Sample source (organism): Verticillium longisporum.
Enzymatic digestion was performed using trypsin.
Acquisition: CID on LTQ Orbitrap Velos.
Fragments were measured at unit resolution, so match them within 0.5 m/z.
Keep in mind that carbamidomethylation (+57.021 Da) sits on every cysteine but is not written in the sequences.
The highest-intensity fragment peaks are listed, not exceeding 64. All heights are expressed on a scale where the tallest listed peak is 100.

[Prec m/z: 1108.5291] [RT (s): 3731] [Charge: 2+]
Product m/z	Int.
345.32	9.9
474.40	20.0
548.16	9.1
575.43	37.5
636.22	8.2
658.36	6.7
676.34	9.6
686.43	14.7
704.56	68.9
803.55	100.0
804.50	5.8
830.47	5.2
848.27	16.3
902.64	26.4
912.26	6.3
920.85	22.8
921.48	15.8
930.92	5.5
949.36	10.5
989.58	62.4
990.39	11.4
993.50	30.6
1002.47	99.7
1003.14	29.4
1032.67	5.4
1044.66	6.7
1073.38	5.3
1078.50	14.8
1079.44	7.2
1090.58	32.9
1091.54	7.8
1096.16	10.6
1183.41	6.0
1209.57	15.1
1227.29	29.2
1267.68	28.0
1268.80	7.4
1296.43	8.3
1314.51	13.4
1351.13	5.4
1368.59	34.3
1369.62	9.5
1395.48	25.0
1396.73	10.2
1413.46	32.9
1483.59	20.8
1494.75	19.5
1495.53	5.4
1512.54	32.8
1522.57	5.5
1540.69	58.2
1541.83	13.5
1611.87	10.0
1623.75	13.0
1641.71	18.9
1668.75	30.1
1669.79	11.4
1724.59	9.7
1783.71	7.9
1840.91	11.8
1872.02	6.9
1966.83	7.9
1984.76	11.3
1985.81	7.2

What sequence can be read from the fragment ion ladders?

Since the precursor at m/z 1108.5291 has charge 2+, its neutral mass is 2215.044 Da.

The y-ion series, read from the C-terminus, with a start of 19.018 (water plus a proton):
y? 345.32: +326.30 = a gap consistent with Y + Y
y? 474.40: +129.08 = E
y? 575.43: +101.03 = T
y? 704.56: +129.13 = E
y? 803.55: +98.99 = V
y? 902.64: +99.09 = V
y? 989.58: +86.94 = S
y? 1267.68: +278.10 = tentatively D + Y, or F + M, or M + M(+15.99), order unknown
y? 1368.59: +100.91 = T
y? 1483.59: +115.00 = D
y? 1540.69: +57.10 = G
y? 1611.87: +71.18 = A
y? 1668.75: +56.88 = G
y? 1783.71: +114.96 = D
y? 1840.91: +57.20 = G
Intact peptide (MH+) less the final y ion: 375.14 = a stretch of undetermined residues

b ladder (N-terminus first), start = proton (1.007):
b? 548.16: +547.15 = a stretch of undetermined residues
b? 676.34: +128.18 = tentatively K/Q, or A + G, order unknown
b? 848.27: +171.93 = tentatively A + T, or D + G, order unknown
b? 949.36: +101.09 = T
b? 1227.29: +277.93 = tentatively D + Y, or F + M, or M + M(+15.99), order unknown
b? 1314.51: +87.22 = S
b? 1413.46: +98.95 = V
b? 1512.54: +99.08 = V
b? 1641.71: +129.17 = E
b? 1872.02: +230.31 = tentatively D + D, or E + T, or M + V, order unknown
b? 1984.76: +112.74 = L/I
Interval from the last b ion to the full peptide (MH+ less H2O): 213.28 = tentatively G + R, or N + V, order unknown

The steps fix [gap 375.14]GDGAGDT[gap 277.93]SVVETEL[gap 213.28], where a mass stands for residues that they leave open. L is written for L/I.

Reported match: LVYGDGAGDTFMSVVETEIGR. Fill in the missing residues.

Gap 375.14 -> LVY (375.216)
Gap 277.93 -> FM (278.109)
Gap 213.28 -> GR (213.123)
Its calculated mass is 2215.047 Da, and the precursor gives 2215.044.

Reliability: 99%
Matched peaks:
  345.32 y(3)+
  474.40 y(4)+
  548.16 b(5)+
  575.43 y(5)+
  658.36 b(7)-H2O+
  676.34 b(7)+
  686.43 y(6)-H2O+
  704.56 y(6)+
  803.55 y(7)+
  804.50 y(7)+ iso1
  830.47 b(9)-H2O+
  848.27 b(9)+
  902.64 y(8)+
  920.85 y(18)++
  949.36 b(10)+
  989.58 y(9)+
  990.39 y(9)+ iso1
  993.50 y(19)-H2O++
  1002.47 y(19)++
  1078.50 b(11)-H2O+
  1079.44 b(11)-H2O+ iso1
  1209.57 b(12)-H2O+
  1227.29 b(12)+
  1267.68 y(11)+
  1268.80 y(11)+ iso1
  1296.43 b(13)-H2O+
  1314.51 b(13)+
  1368.59 y(12)+
  1369.62 y(12)+ iso1
  1395.48 b(14)-H2O+
  1413.46 b(14)+
  1483.59 y(13)+
  1494.75 b(15)-H2O+
  1512.54 b(15)+
  1522.57 y(14)-H2O+
  1540.69 y(14)+
  1541.83 y(14)+ iso1
  1611.87 y(15)+
  1623.75 b(16)-H2O+
  1641.71 b(16)+
  1668.75 y(16)+
  1669.79 y(16)+ iso1
  1724.59 b(17)-H2O+
  1783.71 y(17)+
  1840.91 y(18)+
  1872.02 b(18)+
  1966.83 b(19)-H2O+
  1984.76 b(19)+